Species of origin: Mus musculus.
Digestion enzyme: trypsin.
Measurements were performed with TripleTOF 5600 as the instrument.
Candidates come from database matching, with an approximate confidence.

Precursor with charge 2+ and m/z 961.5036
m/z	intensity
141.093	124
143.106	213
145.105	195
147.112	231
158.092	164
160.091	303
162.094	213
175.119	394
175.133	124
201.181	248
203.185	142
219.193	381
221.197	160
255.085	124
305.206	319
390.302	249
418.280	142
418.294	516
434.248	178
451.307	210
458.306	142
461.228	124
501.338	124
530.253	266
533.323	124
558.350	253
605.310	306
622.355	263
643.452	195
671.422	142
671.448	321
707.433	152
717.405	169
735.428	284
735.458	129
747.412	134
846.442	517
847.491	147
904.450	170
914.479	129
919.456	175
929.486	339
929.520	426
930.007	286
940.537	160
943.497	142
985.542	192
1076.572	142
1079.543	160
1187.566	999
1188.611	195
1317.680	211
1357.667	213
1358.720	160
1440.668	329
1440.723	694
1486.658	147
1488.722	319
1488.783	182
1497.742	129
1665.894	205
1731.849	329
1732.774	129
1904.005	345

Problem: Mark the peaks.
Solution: 175.119 y(1) +R | 458.306 y(4) +GLL | 717.405 y(6) +QM | 846.442 y(7) +E | 1187.566 y(10) +PED | 1357.667 y(12) +GI | 418.294 b(1) +(+304.21)-I | 622.355 b(3) +M(+15.99)G | 735.428 b(4) +I | 1076.572 b(7) +PED | 158.092 y(1)-NH3 | 558.350 b(3)-CH4SO | 390.302 a(1)

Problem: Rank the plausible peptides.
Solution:
1. (+304.21)-IM(+15.99)GIPEDEQMGLLR [very strong, 99%]